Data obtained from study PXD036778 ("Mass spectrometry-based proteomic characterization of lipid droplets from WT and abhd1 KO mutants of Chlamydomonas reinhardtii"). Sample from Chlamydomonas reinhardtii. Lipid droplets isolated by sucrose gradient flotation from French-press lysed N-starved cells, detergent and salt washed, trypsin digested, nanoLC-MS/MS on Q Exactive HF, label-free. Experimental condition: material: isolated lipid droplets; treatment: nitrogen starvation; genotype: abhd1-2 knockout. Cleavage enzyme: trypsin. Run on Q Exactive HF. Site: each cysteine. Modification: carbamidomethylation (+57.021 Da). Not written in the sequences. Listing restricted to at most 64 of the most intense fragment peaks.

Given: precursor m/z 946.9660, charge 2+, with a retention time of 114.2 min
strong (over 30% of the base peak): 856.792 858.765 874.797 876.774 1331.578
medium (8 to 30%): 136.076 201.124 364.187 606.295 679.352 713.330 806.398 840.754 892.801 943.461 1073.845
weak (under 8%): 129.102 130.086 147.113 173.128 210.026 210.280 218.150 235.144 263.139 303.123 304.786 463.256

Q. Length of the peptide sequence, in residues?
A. Residue count: 16.

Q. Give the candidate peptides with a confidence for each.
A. SIYVVDLCHSLCEVAK (0.99)

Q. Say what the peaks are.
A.
147.113 → y1
218.150 → y2
606.295 → y5
943.461 → y8
201.124 → b2
364.187 → b3
463.256 → b4
129.102 → y1-18
130.086 → y1-17
173.128 → a2
136.076 → immonium Y

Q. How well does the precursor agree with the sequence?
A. That is an error of +0.1 ppm, since the calculated m/z is 946.9659.

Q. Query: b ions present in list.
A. b2, b3 and b4.

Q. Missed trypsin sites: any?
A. It has none.